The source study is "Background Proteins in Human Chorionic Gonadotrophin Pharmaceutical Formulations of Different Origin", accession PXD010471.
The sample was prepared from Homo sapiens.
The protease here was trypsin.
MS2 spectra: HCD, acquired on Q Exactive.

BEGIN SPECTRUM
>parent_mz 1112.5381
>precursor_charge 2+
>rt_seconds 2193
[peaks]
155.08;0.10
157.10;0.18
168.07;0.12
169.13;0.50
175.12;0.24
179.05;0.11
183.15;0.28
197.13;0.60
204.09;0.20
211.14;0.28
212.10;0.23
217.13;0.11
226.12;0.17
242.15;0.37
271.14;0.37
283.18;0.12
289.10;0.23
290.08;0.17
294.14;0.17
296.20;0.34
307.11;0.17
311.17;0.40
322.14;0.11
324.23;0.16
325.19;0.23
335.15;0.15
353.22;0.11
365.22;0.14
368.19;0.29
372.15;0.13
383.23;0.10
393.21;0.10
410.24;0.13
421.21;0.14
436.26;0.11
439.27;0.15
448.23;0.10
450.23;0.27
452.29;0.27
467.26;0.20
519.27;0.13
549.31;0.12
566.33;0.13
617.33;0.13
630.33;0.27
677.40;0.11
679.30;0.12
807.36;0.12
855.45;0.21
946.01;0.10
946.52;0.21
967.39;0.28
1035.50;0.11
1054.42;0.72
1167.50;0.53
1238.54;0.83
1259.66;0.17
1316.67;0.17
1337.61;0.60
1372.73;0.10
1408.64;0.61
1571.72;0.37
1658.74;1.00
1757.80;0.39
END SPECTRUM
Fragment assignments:
m/z 175.12: y1 +R
m/z 335.15: y2 +C(cam)
m/z 448.23: y3 +L
m/z 519.27: y4 +A
m/z 679.30: y5 +C(cam)
m/z 807.36: y6 +Q
m/z 967.39: y7 +C(cam)
m/z 1054.42: y8 +S
m/z 1167.50: y9 +L
m/z 1238.54: y10 +A
m/z 1337.61: y11 +V
m/z 1408.64: y12 +A
m/z 1571.72: y13 +Y
m/z 1658.74: y14 +S
m/z 1757.80: y15 +V
m/z 157.10: b2 +GV
m/z 271.14: b3 +N
m/z 368.19: b4 +P
m/z 467.26: b5 +V
m/z 566.33: b6 +V
m/z 450.23: b5-NH3
m/z 549.31: b6-NH3
m/z 439.27: a5
m/z 169.13: int PV-CO
m/z 197.13: int PV
m/z 212.10: int NP
m/z 242.15: int AVA
m/z 289.10: int C(cam)Q
m/z 296.20: int PVV
m/z 311.17: int VNP
m/z 322.14: int SYA
m/z 383.23: int PVVS
m/z 410.24: int VNPV
m/z 421.21: int VSYA
m/z 617.33: int PVVSYA
ID: GVNPVVSYAVALSC(cam)QC(cam)ALC(cam)R - 99%
PTMs: carbamidomethylation on C14, carbamidomethylation on C16 and carbamidomethylation on C19 | Formula: C93H154N28O29S3 | Precursor mass error: +0.8 ppm | Intensity explained: 71% | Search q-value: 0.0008 | Precursor neutral mass: 2223.062 Da | Order taken from the database: G1-V2